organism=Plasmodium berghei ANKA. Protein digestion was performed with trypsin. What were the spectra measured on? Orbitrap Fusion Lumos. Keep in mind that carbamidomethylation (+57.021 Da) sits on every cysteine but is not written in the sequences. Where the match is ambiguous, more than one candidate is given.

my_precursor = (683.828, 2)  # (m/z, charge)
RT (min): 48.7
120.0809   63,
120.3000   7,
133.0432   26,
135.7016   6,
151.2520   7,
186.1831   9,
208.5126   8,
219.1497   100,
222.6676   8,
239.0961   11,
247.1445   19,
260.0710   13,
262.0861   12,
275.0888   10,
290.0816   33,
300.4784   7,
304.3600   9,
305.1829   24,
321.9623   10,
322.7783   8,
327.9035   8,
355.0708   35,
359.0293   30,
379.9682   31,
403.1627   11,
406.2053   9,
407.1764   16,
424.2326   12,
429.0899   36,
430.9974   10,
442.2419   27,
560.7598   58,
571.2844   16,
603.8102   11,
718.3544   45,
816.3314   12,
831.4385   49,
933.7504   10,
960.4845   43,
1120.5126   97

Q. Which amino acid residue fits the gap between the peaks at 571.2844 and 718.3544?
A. That is a gap of 147.0700, so it matches phenylalanine (F) (residue mass 147.0684).

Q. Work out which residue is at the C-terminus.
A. Lysine, written K.

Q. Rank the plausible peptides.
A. FVCEIFEHGTK (0.99)

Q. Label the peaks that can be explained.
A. y3 (305.18), y4 (442.24), y5 (571.28), y6 (718.35), y7 (831.44), y8 (960.48), y9 (1120.51), y9++ (560.76), b2 (247.14), b3 (407.18), y4-H2O (424.23), a2 (219.15), CE-CO internal (262.09), CE internal (290.08), CEI internal (403.16), immonium F (120.08), immonium C(cam) (133.04)